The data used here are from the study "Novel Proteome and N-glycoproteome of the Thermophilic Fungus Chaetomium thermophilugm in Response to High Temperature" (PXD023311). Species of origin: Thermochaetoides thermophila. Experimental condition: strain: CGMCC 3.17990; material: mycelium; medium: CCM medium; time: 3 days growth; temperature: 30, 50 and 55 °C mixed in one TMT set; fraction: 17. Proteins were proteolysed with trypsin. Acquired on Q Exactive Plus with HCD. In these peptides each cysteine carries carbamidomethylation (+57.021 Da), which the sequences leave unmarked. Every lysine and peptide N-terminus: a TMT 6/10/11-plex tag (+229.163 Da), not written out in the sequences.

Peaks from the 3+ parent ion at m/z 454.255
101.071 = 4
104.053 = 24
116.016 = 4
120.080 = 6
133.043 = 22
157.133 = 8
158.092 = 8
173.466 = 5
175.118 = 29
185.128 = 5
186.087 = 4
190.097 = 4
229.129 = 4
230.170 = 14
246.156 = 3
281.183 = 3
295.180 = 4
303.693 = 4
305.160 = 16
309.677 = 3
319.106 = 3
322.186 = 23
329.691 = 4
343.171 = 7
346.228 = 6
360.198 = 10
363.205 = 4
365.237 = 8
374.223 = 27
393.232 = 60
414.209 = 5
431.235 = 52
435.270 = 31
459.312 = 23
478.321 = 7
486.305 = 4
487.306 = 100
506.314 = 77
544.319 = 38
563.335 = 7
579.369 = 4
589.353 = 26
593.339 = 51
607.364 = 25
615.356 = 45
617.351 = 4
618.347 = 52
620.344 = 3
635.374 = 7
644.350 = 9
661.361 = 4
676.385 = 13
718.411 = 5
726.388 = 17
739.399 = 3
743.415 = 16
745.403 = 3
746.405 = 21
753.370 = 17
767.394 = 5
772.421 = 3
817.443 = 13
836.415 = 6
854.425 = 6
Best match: GSLMQAIANAR
Reliability: 99%
Elemental formula: C54[13C]4H102N17[15N]O17S | Cleavages seen: 9 of 10 | From protein: Putative very-long-chain protein (CTHT_0040520, G0SA02) | Protein's organism: Chaetomium thermophilum | Order taken from the database: G1-S2
Ion assignments:
101.071 = 4 = Imm-Q
104.053 = 24 = Imm-M
116.016 = 4 = n/a
120.080 = 6 = n/a
133.043 = 22 = n/a
157.133 = 8 = int AI-28
158.092 = 8 = y1-17
173.466 = 5 = n/a
175.118 = 29 = y1
185.128 = 5 = int AI
186.087 = 4 = int AN
190.097 = 4 = n/a
229.129 = 4 = y2-17
230.170 = 14 = whole tag
246.156 = 3 = y2
281.183 = 3 = n/a
295.180 = 4 = n/a
303.693 = 4 = n/a
305.160 = 16 = n/a
309.677 = 3 = n/a
319.106 = 3 = n/a
322.186 = 23 = n/a
329.691 = 4 = n/a
343.171 = 7 = y3-17
346.228 = 6 = a2
360.198 = 10 = y3
363.205 = 4 = n/a
365.237 = 8 = n/a
374.223 = 27 = b2
393.232 = 60 = n/a
414.209 = 5 = y4-17
431.235 = 52 = y4
435.270 = 31 = n/a
459.312 = 23 = a3
478.321 = 7 = n/a
486.305 = 4 = n/a
487.306 = 100 = b3
506.314 = 77 = n/a
544.319 = 38 = y5
563.335 = 7 = n/a
579.369 = 4 = n/a
589.353 = 26 = n/a
593.339 = 51 = n/a
607.364 = 25 = n/a
615.356 = 45 = y6
617.351 = 4 = n/a
618.347 = 52 = b4
620.344 = 3 = n/a
635.374 = 7 = n/a
644.350 = 9 = n/a
661.361 = 4 = n/a
676.385 = 13 = n/a
718.411 = 5 = a5
726.388 = 17 = y7-17
739.399 = 3 = n/a
743.415 = 16 = y7
745.403 = 3 = n/a
746.405 = 21 = b5
753.370 = 17 = n/a
767.394 = 5 = n/a
772.421 = 3 = n/a
817.443 = 13 = b6
836.415 = 6 = n/a
854.425 = 6 = n/a